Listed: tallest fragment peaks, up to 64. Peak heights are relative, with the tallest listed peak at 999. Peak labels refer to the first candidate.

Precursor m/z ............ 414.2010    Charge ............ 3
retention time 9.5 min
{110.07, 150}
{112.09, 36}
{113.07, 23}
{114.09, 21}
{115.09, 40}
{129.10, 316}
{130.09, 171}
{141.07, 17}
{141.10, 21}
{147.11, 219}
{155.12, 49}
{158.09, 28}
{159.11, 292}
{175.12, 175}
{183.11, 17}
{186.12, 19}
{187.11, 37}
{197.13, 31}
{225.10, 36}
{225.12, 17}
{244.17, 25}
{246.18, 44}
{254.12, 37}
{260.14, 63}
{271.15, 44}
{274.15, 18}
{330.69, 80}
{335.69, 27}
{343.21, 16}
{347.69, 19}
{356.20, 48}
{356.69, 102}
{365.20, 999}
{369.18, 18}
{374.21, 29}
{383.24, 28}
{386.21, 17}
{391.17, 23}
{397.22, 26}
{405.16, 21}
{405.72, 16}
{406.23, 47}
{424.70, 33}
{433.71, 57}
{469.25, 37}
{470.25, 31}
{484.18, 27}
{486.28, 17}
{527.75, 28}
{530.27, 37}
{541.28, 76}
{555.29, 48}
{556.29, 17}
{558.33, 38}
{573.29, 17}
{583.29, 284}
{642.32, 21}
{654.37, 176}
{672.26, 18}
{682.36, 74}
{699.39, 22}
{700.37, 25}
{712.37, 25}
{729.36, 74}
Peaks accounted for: y1 +K (147.11); y2 +V (246.18); y3 +H (383.24); y5 +GD (555.29); y6 +S (642.32); y7 +S (729.36); y8^2 +H (433.71); y10^2 +TS (527.75); b2 +SV (187.11); y1-H2O (129.10); y1-NH3 (130.09); y8-H2O^2 (424.70); a2 (159.11); imm(H) (110.07)
Top hit: SVTSHSSGDHVK, secure
Molecular formula: C50H81N17O20
Calculated monoisotopic mass: 1239.5844 Da
Precursor mass error: -2.6 ppm
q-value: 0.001
Organism: Homo sapiens
Observed mass: 1239.581 Da

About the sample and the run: The specimen is from Homo sapiens. Recorded for this sample: strain: A549; material: cell lysate immunoprecipitate; genotype: FGFR3 overexpression; extract: anti-FLAG immunoprecipitation. The proteins underwent trypsin digestion. Acquisition details: instrument Orbitrap Exploris 480, fragmentation HCD.